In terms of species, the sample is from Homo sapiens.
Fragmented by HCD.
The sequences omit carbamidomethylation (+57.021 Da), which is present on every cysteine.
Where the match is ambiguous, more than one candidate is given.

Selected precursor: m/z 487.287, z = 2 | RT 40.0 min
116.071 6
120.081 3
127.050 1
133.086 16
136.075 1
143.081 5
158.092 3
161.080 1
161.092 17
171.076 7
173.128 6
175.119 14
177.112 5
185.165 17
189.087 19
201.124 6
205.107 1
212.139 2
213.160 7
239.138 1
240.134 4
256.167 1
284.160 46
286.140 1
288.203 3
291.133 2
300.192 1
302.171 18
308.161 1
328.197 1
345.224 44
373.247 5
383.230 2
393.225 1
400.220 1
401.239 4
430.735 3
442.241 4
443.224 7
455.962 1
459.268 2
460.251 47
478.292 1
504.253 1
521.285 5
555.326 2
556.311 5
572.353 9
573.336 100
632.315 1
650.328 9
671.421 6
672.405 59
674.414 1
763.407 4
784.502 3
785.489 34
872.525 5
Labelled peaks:
175.119	y1
288.203	y2
345.224	y3
460.251	y4
573.336	y5
672.405	y6
785.489	y7
872.525	y8
189.087	b2
302.171	b3
401.239	b4
158.092	y1-NH3
328.197	y3-NH3
442.241	y4-H2O
443.224	y4-NH3
556.311	y5-NH3
171.076	b2-H2O
284.160	b3-H2O
383.230	b4-H2O
161.092	a2
373.247	a4
173.128	internal SL-CO
185.165	internal LV-CO
201.124	internal SL
213.160	internal LV
286.140	internal LN(deam)G
300.192	internal SLV
Suggested sequence: TSLVLN(deam)GIR, probability 99%
Modifications: deamidation on N6 | Elemental formula: C42H76N12O14 | Calculated monoisotopic mass: 972.5604 Da | Intensity explained: 83% | Protein: Zona pellucida-like domain-containing protein 1 (ZPLD1, Q8TCW7) | Organism: Homo sapiens